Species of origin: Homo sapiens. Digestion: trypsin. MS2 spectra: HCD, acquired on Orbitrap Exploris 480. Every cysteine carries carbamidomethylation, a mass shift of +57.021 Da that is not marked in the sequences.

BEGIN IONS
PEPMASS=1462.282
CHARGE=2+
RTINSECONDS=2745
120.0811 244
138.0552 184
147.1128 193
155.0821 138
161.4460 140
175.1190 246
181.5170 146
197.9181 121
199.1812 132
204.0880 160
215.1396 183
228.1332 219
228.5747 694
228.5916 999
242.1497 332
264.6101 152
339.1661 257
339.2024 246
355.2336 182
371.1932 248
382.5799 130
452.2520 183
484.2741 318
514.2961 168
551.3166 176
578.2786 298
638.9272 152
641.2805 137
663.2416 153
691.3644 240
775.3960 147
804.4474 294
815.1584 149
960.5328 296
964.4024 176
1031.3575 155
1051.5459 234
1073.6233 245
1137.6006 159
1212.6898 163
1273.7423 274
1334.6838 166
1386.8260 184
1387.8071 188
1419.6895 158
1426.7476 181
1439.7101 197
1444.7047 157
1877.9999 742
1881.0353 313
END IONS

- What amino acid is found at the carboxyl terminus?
  K, lysine.

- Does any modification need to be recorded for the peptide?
  No.

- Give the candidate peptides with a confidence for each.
  1) IQLEIYQYEEDILTVLGVLLSDTQK: high

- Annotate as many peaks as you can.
  147.1128 → y1
578.2786 → y5
691.3644 → y6
804.4474 → y7
960.5328 → y9
1073.6233 → y10
1273.7423 → y12
1386.8260 → y13
242.1497 → b2
355.2336 → b3
484.2741 → b4
1051.5459 → b8
371.1932 → int(QLE)

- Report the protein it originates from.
  Centrosomal protein of 152 kDa (CEP152, O94986), residues 1035 to 1059.

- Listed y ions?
  y1, y5, y6, y7, y9, y10, y12 and y13.